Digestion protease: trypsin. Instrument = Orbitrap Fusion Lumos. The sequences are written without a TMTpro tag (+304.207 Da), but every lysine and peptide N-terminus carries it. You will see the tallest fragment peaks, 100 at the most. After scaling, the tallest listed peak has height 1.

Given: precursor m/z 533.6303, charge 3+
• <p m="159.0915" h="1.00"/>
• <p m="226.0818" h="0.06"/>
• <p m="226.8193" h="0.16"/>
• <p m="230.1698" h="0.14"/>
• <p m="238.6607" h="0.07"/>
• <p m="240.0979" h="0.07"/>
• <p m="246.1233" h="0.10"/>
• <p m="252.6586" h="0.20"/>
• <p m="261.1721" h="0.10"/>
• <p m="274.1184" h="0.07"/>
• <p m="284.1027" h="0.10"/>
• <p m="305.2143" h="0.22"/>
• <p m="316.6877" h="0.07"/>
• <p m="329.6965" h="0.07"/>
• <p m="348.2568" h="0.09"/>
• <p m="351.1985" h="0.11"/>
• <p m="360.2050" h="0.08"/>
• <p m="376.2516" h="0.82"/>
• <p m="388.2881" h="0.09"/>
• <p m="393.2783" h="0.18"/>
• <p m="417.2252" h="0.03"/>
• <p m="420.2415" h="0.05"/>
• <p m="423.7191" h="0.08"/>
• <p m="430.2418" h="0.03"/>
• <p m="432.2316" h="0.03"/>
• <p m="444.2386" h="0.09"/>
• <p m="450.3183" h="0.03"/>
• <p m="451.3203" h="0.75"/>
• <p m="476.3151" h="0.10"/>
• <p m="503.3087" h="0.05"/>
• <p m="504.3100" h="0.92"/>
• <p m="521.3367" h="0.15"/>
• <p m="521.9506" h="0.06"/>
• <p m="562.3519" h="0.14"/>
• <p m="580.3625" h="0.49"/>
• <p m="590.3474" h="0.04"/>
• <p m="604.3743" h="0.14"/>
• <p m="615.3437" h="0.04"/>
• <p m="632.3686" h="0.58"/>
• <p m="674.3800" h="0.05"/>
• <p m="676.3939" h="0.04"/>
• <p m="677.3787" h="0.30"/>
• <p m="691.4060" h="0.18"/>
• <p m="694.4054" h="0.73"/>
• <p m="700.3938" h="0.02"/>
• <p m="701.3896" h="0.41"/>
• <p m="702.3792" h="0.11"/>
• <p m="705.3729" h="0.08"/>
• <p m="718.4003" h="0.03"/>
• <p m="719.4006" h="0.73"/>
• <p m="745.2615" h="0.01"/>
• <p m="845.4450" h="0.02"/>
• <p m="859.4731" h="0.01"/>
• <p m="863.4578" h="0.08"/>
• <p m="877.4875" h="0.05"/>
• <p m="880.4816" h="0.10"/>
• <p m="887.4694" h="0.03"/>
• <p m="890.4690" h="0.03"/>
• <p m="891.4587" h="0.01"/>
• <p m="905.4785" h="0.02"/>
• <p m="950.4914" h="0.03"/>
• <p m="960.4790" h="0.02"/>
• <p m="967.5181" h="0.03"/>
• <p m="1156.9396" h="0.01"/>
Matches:
1. AQQSWNEK, very strong
Precursor error: -1.2 ppm | Intensity explained: 78% | Bonds covered: 7 of 7 | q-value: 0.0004
Annotation: imm W at 159.0915, int. SW-CO at 246.1233, int. SW at 274.1184, whole tag at 305.2143, a1 at 348.2568, b1 at 376.2516, y4-NH3 2+ at 432.2316, y1 at 451.3203, a2 at 476.3151, b2 at 504.3100, y2-H2O at 562.3519, y2 at 580.3625, a3 at 604.3743, b3-NH3 at 615.3437, b3 at 632.3686, y3-H2O at 676.3939, y3-NH3 at 677.3787, a4 at 691.4060, y3 at 694.4054, b4-H2O at 701.3896, b4-NH3 at 702.3792, b4 at 719.4006, y4-NH3 at 863.4578, a5 at 877.4875, y4 at 880.4816, b5-H2O at 887.4694, b5 at 905.4785, y5-NH3 at 950.4914, y5 at 967.5181